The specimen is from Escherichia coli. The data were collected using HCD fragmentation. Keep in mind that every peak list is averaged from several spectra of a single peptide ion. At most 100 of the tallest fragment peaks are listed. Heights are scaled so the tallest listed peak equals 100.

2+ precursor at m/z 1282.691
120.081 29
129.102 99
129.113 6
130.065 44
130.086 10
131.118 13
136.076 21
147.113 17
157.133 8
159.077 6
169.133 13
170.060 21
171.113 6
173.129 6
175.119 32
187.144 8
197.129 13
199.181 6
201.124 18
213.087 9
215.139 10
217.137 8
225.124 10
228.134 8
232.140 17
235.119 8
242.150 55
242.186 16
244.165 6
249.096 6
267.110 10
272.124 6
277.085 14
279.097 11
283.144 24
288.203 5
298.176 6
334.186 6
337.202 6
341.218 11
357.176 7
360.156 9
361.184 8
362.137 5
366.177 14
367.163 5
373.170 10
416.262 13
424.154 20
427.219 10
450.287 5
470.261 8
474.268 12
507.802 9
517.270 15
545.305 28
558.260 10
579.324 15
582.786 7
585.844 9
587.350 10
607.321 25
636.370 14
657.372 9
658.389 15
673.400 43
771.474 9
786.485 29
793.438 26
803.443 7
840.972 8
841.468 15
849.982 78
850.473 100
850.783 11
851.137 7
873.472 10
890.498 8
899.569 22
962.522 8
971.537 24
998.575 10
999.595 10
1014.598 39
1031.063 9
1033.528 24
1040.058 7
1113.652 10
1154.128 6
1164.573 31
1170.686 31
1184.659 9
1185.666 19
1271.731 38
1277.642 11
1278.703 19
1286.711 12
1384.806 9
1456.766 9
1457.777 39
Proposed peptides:
1. IQVEHPVTEM[Oxidation]ITGVDLIKEQLR (confidence 0.99)
Monoisotopic mass: 2563.3680 Da
Bonds covered: 17 of 21
Order not fixed by the main ion series: I1-Q2, P6-V7, T8-E9, G13-V14
Assignments: [(175.119, "y1"), (288.203, "y2"), (416.262, "y3"), (545.305, "y4"), (673.400, "y5"), (786.485, "y6"), (899.569, "y7"), (1014.598, "y8"), (1170.686, "y10"), (1271.731, "y11"), (636.370, "y11++"), (1384.806, "y12"), (242.150, "b2"), (341.218, "b3"), (470.261, "b4"), (607.321, "b5"), (803.443, "b7"), (1033.528, "b9"), (225.124, "b2-NH3"), (579.324, "a5"), (272.124, "internal GVD"), (298.176, "internal PVT"), (334.186, "internal HPV"), (357.176, "internal QVE"), (366.177, "internal VEH"), (373.170, "internal TGVD"), (427.219, "internal PVTE"), (129.113, "imm R")]